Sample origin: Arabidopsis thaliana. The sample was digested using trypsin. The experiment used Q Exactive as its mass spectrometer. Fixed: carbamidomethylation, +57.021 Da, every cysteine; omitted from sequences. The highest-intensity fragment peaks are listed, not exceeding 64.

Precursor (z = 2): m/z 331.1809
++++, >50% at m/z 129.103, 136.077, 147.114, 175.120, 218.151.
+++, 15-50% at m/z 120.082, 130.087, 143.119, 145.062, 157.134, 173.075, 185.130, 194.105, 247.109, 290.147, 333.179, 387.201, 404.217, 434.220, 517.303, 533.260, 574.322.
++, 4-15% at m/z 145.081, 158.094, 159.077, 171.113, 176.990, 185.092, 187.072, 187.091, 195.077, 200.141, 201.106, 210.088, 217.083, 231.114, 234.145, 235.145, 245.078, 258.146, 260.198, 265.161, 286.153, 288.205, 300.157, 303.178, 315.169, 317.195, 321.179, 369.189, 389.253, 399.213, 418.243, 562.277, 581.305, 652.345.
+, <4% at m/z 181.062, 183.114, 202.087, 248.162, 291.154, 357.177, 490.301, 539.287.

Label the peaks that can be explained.
147.114,y(1)
218.151,y(2)
333.179,y(3)
404.217,y(4)
517.303,y(5)
574.322,y(6)
145.062,b(2)
258.146,b(3)
129.103,y(1)-H2O
130.087,y(1)-NH3
200.141,y(2)-H2O
315.169,y(3)-H2O
300.157,LAD internal
357.177,GLAD internal

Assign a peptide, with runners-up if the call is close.
1. SGLADAK: 99%

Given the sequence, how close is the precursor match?
The calculated m/z is 331.1794, so the error is +4.5 ppm.